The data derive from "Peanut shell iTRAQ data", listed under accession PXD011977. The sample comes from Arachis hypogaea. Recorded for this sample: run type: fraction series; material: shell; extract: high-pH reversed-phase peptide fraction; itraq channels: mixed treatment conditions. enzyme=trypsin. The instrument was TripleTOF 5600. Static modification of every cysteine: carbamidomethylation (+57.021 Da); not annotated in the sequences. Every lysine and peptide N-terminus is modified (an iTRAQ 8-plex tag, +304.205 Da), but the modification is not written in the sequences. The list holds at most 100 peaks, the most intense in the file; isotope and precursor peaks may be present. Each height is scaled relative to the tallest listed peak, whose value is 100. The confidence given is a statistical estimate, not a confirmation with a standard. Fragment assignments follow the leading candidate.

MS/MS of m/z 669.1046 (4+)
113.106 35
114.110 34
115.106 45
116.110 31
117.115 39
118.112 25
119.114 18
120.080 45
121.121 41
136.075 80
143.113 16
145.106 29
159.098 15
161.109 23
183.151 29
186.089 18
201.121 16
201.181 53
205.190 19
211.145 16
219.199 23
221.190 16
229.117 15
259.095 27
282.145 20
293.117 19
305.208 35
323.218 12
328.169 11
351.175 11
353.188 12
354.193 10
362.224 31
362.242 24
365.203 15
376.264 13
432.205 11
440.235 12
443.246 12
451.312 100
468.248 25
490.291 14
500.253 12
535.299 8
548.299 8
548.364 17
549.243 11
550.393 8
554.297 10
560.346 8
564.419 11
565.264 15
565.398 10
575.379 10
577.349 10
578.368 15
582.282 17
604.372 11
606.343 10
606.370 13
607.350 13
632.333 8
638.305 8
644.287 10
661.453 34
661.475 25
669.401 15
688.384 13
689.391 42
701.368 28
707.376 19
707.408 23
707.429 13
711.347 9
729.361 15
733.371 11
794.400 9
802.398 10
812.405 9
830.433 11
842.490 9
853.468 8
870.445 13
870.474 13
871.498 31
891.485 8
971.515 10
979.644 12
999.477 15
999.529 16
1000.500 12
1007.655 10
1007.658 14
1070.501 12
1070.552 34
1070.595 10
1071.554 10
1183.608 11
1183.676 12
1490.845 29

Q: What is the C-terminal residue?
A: Lysine, symbol K.

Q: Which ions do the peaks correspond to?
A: 451.312: y1 +K, 564.419: y2 +L, 661.453: y3 +P, 1490.845: y11, 362.242: b1 +G, 606.343: b3 +PF, 707.408: b4 +T, 870.474: b5 +Y, 999.529: b6 +E, 1070.552: b7 +A, 1183.608: b8 +L, 688.384: y10-H2O²⁺, 689.391: b4-H2O, 578.368: a3, 971.515: a6, 282.145: int PPS, 468.248: int PPSSV, 136.075: imm Y, 113.106: reporter, 114.110: reporter, 115.106: reporter, 116.110: reporter, 117.115: reporter, 118.112: reporter, 119.114: reporter, 121.121: reporter, 1071.554: b7 13C

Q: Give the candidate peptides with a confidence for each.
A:
- GPFTYEALPPSSVNFTPLK	near certain

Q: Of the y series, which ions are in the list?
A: y1, y2, y3 and y11.